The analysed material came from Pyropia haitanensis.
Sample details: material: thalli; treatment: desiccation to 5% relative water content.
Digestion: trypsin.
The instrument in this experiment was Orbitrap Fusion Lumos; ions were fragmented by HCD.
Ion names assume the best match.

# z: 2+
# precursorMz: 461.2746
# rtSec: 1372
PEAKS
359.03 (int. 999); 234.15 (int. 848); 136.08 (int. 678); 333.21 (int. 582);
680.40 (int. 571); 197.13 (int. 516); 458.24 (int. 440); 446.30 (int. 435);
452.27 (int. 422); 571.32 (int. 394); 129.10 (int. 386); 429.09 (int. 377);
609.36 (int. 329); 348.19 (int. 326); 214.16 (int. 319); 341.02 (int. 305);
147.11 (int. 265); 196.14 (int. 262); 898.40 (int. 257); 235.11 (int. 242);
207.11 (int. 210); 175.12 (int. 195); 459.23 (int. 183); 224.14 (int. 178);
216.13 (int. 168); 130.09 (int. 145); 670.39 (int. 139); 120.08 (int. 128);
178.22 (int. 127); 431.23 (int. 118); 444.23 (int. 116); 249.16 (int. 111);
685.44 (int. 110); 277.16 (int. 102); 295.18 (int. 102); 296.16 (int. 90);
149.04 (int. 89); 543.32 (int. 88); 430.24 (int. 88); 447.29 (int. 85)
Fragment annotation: 147.11 -> y1+ +K; 234.15 -> y2+ +S; 333.21 -> y3+ +V; 446.30 -> y4+ +I; 609.36 -> y5+ +Y; 680.40 -> y6+ +A; 129.10 -> y1-H2O+; 130.09 -> y1-NH3+; 216.13 -> y2-H2O+; 224.14 -> b2-H2O+; 295.18 -> b3-H2O+; 296.16 -> b3-NH3+; 458.24 -> b4-H2O+; 571.32 -> b5-H2O+; 670.39 -> b6-H2O+; 214.16 -> a2+; 452.27 -> precursor-H2O++; 207.11 -> int AY-CO; 235.11 -> int AY; 249.16 -> int YI-CO; 277.16 -> int YI; 348.19 -> int LAY; 136.08 -> Y immonium
Best candidate: QLAYIVSK
Estimated confidence: 99%
Also possible: none
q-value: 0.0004
Residues the ladder does not order: Q1-L2